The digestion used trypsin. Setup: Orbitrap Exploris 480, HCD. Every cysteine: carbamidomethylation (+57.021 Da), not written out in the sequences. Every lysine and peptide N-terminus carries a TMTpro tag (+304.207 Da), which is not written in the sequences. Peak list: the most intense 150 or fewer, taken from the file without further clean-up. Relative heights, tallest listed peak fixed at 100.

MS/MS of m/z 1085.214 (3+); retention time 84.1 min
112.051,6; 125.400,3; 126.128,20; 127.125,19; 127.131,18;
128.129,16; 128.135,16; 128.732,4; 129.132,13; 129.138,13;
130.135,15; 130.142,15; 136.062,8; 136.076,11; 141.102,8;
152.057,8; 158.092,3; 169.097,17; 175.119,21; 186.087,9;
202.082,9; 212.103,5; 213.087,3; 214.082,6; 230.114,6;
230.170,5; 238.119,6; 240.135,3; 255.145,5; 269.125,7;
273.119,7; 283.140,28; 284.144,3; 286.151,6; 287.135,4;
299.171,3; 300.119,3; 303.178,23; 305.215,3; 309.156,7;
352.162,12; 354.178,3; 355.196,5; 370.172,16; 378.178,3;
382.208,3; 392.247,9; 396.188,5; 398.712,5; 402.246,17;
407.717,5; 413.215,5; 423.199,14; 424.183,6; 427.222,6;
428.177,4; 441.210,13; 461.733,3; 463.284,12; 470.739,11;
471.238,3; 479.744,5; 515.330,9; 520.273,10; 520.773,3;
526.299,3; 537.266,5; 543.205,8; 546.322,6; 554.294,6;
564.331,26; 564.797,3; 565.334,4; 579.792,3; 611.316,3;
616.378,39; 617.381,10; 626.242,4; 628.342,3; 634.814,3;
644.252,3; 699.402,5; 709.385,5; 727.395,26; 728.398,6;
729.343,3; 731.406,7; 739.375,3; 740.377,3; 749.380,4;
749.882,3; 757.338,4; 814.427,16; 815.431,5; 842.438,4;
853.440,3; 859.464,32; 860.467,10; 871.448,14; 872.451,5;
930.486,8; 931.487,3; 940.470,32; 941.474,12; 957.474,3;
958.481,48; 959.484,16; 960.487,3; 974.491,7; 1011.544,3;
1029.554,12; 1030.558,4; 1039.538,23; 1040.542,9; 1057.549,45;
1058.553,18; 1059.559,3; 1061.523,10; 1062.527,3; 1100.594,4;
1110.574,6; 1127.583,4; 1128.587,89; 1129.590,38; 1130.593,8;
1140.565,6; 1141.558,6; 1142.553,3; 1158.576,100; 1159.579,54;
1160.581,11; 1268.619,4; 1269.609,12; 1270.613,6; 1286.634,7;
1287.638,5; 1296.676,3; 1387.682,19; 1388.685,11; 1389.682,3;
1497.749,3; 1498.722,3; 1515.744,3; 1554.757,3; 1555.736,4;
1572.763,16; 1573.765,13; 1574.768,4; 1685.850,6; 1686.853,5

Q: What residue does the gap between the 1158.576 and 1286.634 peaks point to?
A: The gap is 128.058, which matches glutamine (Q), residue mass 128.059.

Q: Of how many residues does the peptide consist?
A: It has 29 residues.

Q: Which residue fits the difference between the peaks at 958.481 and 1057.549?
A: The gap equals 99.068 and corresponds to valine (V), which has a residue mass of 99.068.

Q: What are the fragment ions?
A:
ion	m/z
y1	175.12
y2	303.18
y3	402.25
y4	515.33
y5	616.38
y6	731.41
y7	859.46
y8	974.49
y9	1061.52
y10	1158.58
y10^2	579.79
y11	1286.63
y12	1387.68
y13	1515.74
y14	1572.76
y15	1685.85
b1	392.25
b2	463.28
b3	564.33
b4	727.40
b5	814.43
b6	871.45
b7	958.48
b8	1057.55
b9	1128.59
b11	1296.68
b13	1497.75
y1-NH3	158.09
y2-NH3	286.15
y7-NH3	842.44
y10-H2O	1140.57
y10-NH3	1141.56
y11-H2O	1268.62
y11-NH3	1269.61
y11-H2O^2	634.81
y13-NH3	1498.72
y14-H2O	1554.76
y14-NH3	1555.74
b3-H2O	546.32
b4-H2O	709.39
b6-H2O	853.44
b7-H2O	940.47
b8-H2O	1039.54
b9-H2O	1110.57
a4	699.40
a7	930.49
a8	1029.55
a9	1100.59
internal AP-CO	141.10
internal AP	169.10
internal AN	186.09
internal NS	202.08
internal QT-H2O	212.10
internal QT	230.11
internal APA	240.14
internal GQT-H2O	269.13
internal ANS	273.12
internal PAN	283.14
internal GQT	287.14
internal LGQ	299.17
internal PSD	300.12
internal APAN	354.18
internal SVAP	355.20
internal PANS	370.17
internal QPSD	428.18
internal PANSA	441.21
internal PSDQD	543.21
internal PANSAL	554.29
internal PSDQDT	644.25
Y immonium	136.08
intact tag	305.22
reporter	126.13
reporter	127.13
reporter	127.13
reporter	128.13
reporter	128.14
reporter	129.13
reporter	129.14
reporter	130.14
reporter	130.14
internal PAN 13C	284.14
b3 13C	565.33
y5 13C	617.38
b4 13C	728.40
b5 13C	815.43
y7 13C	860.47
b6 13C	872.45
a7 13C	931.49
b7-H2O 13C	941.47
b7 13C	959.48
b7 13C2	960.49
a8 13C	1030.56
b8-H2O 13C	1040.54
b8 13C	1058.55
b8 13C2	1059.56
y9 13C	1062.53
b9 13C	1129.59
b9 13C2	1130.59
y10-NH3 13C	1142.55
y10 13C	1159.58
y10 13C2	1160.58
y11-NH3 13C	1270.61
y11 13C	1287.64
y12 13C	1388.69
y12 13C2	1389.68
y14 13C	1573.77
y14 13C2	1574.77
y15 13C	1686.85

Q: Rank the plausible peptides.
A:
1) SATYSGSVAPANSALGQTQPSDQDTLVQR - 99%

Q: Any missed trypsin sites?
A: There are none.

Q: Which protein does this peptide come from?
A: PDZ and LIM domain protein 5 (PDLIM5, Q96HC4), residues 379 to 407.

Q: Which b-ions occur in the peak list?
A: b1, b2, b3, b4, b5, b6, b7, b8, b9, b11 and b13.